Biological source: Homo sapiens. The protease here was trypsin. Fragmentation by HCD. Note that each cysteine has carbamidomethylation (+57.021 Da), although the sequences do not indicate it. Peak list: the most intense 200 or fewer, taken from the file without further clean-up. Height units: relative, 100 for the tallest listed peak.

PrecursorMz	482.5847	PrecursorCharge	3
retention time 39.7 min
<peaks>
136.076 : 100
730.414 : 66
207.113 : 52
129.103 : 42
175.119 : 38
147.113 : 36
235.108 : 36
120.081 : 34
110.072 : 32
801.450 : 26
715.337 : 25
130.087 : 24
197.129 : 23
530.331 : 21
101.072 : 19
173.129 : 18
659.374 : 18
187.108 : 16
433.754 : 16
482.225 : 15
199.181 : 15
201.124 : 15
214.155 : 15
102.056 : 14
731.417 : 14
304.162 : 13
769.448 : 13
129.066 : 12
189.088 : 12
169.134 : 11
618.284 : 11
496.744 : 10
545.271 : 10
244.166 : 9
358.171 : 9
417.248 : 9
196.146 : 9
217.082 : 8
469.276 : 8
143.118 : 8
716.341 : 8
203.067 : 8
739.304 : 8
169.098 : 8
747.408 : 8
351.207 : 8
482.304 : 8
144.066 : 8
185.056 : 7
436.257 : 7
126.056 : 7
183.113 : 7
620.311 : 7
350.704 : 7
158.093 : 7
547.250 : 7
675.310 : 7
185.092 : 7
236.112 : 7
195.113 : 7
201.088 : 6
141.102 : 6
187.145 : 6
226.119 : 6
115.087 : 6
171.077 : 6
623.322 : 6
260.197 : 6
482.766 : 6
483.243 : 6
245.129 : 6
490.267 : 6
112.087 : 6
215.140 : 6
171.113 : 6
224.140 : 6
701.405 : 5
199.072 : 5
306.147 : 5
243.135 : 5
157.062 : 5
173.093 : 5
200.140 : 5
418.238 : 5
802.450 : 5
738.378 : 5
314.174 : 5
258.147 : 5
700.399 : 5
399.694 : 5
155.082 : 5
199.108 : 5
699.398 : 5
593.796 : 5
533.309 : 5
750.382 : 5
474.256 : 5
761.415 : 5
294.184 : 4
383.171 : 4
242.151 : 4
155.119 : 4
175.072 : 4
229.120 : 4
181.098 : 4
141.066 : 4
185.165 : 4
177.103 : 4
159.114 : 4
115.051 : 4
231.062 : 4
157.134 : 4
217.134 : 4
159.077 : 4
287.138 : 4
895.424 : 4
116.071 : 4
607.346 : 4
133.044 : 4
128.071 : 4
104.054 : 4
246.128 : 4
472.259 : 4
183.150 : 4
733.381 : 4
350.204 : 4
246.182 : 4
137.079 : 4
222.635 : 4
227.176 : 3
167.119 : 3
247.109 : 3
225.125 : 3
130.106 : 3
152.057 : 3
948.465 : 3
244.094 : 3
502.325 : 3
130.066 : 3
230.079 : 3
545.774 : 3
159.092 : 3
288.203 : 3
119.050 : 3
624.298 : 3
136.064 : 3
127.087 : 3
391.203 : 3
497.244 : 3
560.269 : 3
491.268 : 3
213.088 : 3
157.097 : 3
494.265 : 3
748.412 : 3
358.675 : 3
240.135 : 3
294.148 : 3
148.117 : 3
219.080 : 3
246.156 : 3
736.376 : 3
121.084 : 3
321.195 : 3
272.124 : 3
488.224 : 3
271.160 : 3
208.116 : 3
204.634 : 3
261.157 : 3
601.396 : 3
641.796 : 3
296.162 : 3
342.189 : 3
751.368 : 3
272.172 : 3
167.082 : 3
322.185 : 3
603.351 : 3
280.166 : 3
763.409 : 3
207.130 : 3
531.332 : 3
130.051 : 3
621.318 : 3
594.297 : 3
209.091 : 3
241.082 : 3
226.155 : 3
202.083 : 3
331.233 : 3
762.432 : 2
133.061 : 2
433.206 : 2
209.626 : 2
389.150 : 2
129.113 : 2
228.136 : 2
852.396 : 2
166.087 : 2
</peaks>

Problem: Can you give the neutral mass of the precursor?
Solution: 1444.732 Da, obtained as 3 × (m/z − 1.00728).

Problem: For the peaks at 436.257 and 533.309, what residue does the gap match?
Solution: Between the peaks lies a gap of 97.052, matching proline (P), for which the residue mass is 97.053.

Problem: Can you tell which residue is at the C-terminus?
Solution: Arginine (R).

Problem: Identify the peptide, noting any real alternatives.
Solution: QLPPPPTPANEER - very high

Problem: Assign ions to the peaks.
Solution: [(175.12, "y1"), (304.16, "y2"), (433.21, "y3"), (547.25, "y4"), (618.28, "y5"), (715.34, "y6"), (358.17, "y6 2+"), (242.15, "b2"), (436.26, "b4"), (533.31, "b5"), (158.09, "y1-NH3"), (287.14, "y2-NH3"), (399.69, "y7-H2O 2+"), (895.42, "y8-H2O"), (496.74, "y9-H2O 2+"), (545.27, "y10-H2O 2+"), (593.80, "y11-H2O 2+"), (224.14, "b2-H2O"), (225.13, "b2-NH3"), (321.20, "b3-H2O"), (101.07, "a1"), (214.16, "a2"), (102.06, "imm. E"), (112.09, "imm. R-NH3"), (129.11, "imm. R"), (358.68, "y6 2+ isotope"), (497.24, "y9-H2O 2+ isotope"), (545.77, "y10-H2O 2+ isotope"), (594.30, "y11-H2O 2+ isotope"), (716.34, "y6 isotope")]

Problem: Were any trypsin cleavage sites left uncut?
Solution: Missed sites: 0.

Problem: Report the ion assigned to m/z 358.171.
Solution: m/z 358.171 is labelled y6 2+, which refers to the last 6 residues (PANEER), charge 2+.

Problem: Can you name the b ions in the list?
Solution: b2, b4 and b5.

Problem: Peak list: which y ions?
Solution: y1, y2, y3, y4, y5 and y6.